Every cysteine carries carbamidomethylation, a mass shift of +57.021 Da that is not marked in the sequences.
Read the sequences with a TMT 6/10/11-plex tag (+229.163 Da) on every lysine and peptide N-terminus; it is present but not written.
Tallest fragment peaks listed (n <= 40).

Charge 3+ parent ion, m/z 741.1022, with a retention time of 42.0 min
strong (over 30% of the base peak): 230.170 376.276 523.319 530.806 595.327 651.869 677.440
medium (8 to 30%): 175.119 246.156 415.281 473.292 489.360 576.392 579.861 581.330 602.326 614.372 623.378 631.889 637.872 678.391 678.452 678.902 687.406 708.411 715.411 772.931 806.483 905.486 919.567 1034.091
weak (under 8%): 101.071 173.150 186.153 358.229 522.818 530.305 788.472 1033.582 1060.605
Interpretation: QKTEDELLETSLK
Confidence: almost certain
Elemental formula: C89[13C]12H172N19[15N]3O32
Intensity explained: 59%
Backbone bonds with an ion: 10 of 12
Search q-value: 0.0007
Observed mass: 2220.285 Da
Residues the ladder does not order: K2-E4
Ions assigned: 101.071: Q immonium; 230.170: intact tag; 358.229: b1; 376.276: y1; 473.292: b4^2+; 489.360: y2; 530.806: b5^2+; 576.392: y3; 595.327: b6^2+; 651.869: b7^2+; 677.440: y4; 708.411: b8^2+; 772.931: b9^2+; 788.472: y5-H2O; 806.483: y5; 919.567: y6; 1060.605: b5

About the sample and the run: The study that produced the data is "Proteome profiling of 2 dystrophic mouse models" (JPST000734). The specimen is from Mus musculus. Sample conditions: strain: C57BL/6 background; material: tibialis anterior muscle; health: mixed: healthy and Duchenne muscular dystrophy models; time: 80 weeks of age; multiplexed genotypes: wild type, mdx, mdx52 (3 mice each); fraction: IEF fraction 47. Protein digestion was performed with trypsin. Recorded with HCD fragmentation (instrument: Q Exactive).